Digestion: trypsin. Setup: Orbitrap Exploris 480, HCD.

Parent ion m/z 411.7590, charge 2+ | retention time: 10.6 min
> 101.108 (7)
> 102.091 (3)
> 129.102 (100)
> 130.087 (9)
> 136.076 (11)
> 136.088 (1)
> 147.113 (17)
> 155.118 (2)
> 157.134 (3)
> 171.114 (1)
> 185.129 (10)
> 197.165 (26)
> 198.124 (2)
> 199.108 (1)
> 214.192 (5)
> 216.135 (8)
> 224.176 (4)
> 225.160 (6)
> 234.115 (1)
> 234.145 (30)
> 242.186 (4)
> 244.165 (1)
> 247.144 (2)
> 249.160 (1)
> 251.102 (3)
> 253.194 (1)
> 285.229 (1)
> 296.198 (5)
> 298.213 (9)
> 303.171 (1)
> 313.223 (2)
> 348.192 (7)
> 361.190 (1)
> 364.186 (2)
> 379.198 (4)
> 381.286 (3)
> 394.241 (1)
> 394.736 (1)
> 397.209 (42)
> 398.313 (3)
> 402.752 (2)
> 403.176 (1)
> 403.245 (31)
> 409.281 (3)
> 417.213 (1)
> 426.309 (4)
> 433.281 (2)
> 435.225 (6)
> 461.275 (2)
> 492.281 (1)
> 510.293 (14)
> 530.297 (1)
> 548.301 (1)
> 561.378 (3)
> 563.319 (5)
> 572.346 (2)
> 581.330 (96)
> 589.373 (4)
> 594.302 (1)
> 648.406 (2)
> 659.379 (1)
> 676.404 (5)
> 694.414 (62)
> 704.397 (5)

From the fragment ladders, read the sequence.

Precursor record: m/z 411.7590 | charge 2+ | neutral mass 821.503 Da.

We read the y series from the C-terminus, starting from water plus a proton (19.018):
y1 147.113: +128.095 = K
y2 234.145: +87.032 = S
y3 397.209: +163.064 = Y
y4 510.293: +113.084 = L/I
y5 581.330: +71.037 = A
y6 694.414: +113.084 = L/I
The whole peptide (MH+) lies 128.10 above the last y ion, matching K

b-ion series, N-terminus onward, starting at 1.007 (a proton):
b2 242.186: +241.179 = tentatively K + L/I, order unknown
b3 313.223: +71.037 = A
b4 426.309: +113.086 = L/I
b5 589.373: +163.064 = Y
b6 676.404: +87.031 = S
MH+ - H2O - last b ion: 128.10 = K

Calculated mass 821.501 Da; matched peptide KIAIYSK. The mass differences alone cannot distinguish L from I.

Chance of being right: 0.99
Marked peaks:
101.11,a1
129.10,y1-H2O
130.09,y1-NH3
136.08,Imm-Y
147.11,y1
157.13,internal IA-CO
185.13,internal IA
214.19,a2
216.14,y2-H2O
224.18,b2-H2O
225.16,b2-NH3
234.15,y2
242.19,b2
251.10,internal YS
285.23,a3
296.20,b3-NH3
298.21,internal IAI
313.22,b3
348.19,internal AIY
364.19,internal IYS
379.20,y3-H2O
397.21,y3
398.31,a4
402.75,p-H2O(2+)
403.25,p-NH3(2+)
409.28,b4-NH3
426.31,b4
435.23,internal AIYS
461.28,internal IAIY
492.28,y4-H2O
510.29,y4
561.38,a5
563.32,y5-H2O
572.35,b5-NH3
581.33,y5
589.37,b5
648.41,a6
659.38,b6-NH3
676.40,b6
694.41,y6